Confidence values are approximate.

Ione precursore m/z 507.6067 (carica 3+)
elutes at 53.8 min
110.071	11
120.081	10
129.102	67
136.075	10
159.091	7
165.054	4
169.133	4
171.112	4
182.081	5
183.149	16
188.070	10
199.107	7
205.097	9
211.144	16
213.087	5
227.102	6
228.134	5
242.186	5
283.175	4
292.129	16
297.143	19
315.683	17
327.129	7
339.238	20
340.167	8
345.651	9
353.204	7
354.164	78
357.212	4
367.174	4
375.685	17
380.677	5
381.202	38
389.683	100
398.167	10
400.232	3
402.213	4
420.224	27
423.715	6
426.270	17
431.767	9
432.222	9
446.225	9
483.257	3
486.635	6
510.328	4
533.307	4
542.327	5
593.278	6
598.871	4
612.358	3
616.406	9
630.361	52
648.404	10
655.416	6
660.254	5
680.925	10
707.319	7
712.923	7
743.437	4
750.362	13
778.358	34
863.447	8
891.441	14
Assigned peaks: immonium H at 110.071 | immonium W at 159.091 | internal-IP-CO at 183.149 | y1 at 205.097 | internal-IP at 211.144 | internal-PD at 213.087 | internal-IK at 242.186 | y2 at 292.129 | b5^2 at 297.143 | y5^2 at 315.683 | internal-PDN at 327.129 | internal-PIK at 339.238 | b6-NH3^2 at 345.651 | a3 at 353.204 | b6^2 at 354.164 | b7-H2O^2 at 380.677 | b3 at 381.202 | b7^2 at 389.683 | internal-PDNA at 398.167 | y3-H2O at 402.213 | y3 at 420.224 | internal-PIKS at 426.270 | b8^2 at 446.225 | y4 at 533.307 | b5 at 593.278 | y5 at 630.361 | b6 at 707.319 | y6 at 743.437 | a7 at 750.362 | b7 at 778.358 | a8 at 863.447 | b8 at 891.441
Shortlist:
  RSHPDNAIPIKSW (prob. 90%)
Matched intensity: 69%
Backbone bonds with an ion: 9 of 12
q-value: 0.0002
Protein match: CTD nuclear envelope phosphatase 1 (CTDNEP1, O95476)
Taxon: Homo sapiens
Neutral mass: 1519.798 Da
Residues the ladder does not order: R1-H3, P4-D5

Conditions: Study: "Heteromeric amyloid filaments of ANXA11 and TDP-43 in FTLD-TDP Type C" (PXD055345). This sample is of Homo sapiens origin. Conditions of this sample: material: prefrontal cortex, sarkosyl-insoluble filament extract; clinical group: FTLD-TDP type C; extract: sarkosyl-insoluble, chymotrypsin digest; fraction: 4. The digestion used chymotrypsin. The measurements used Q Exactive Plus as the mass spectrometer and HCD for fragmentation.